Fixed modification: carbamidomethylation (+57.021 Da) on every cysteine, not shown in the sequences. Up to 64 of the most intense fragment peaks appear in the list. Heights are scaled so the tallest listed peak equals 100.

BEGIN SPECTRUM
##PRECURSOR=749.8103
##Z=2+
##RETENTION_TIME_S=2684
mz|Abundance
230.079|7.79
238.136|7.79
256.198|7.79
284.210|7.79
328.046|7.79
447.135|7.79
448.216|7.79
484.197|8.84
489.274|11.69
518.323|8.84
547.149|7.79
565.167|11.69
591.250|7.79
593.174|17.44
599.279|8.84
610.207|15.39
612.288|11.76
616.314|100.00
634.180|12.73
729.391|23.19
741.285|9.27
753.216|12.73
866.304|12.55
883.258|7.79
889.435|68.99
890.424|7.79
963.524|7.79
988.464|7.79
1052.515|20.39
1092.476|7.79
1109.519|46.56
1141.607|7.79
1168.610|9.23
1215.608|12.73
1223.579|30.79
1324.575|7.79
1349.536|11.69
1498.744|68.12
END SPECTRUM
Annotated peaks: 616.314 = y5, 729.391 = y6, 889.435 = y7, 1052.515 = y8, 1109.519 = y9, 1223.579 = y10, 612.288 = y10(2+), 447.135 = b4, 1092.476 = y9-NH3, 593.174 = b5-NH3, 230.079 = DN internal
Possible sequences:
1. CDNGYCIPASWR - 0.99
Calculated mass: 1497.6129 Da | Precursor error: -4.6 ppm | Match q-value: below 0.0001 | Measured neutral mass: 1497.606 Da

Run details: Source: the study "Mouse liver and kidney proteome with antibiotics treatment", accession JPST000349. The sample comes from Mus musculus. Protease used: trypsin. MS used: TripleTOF 5600.